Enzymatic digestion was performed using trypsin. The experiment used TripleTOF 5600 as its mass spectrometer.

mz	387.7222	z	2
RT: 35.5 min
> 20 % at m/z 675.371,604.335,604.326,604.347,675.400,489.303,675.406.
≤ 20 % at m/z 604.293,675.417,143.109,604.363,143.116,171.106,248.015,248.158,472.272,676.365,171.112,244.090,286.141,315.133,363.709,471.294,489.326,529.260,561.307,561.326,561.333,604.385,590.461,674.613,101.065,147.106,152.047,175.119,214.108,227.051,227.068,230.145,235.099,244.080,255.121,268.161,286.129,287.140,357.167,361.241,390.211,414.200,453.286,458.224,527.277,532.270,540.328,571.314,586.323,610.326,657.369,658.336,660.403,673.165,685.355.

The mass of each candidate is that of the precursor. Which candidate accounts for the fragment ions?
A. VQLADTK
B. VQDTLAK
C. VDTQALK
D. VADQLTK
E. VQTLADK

D

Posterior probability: 95%
Ions assigned:
  675.371 y_6
  604.326 y_5
  489.303 y_4
  143.116 a_2
  248.158 y_2
  472.272 y_4-NH3
  171.112 b_2
  286.141 b_3
  471.294 y_4-H2O
  361.241 y_3
  414.200 b_4
  458.224 internal DQLT
  527.277 b_5
  586.323 y_5-H2O
  610.326 b_6-H2O
  657.369 y_6-H2O
  658.336 y_6-NH3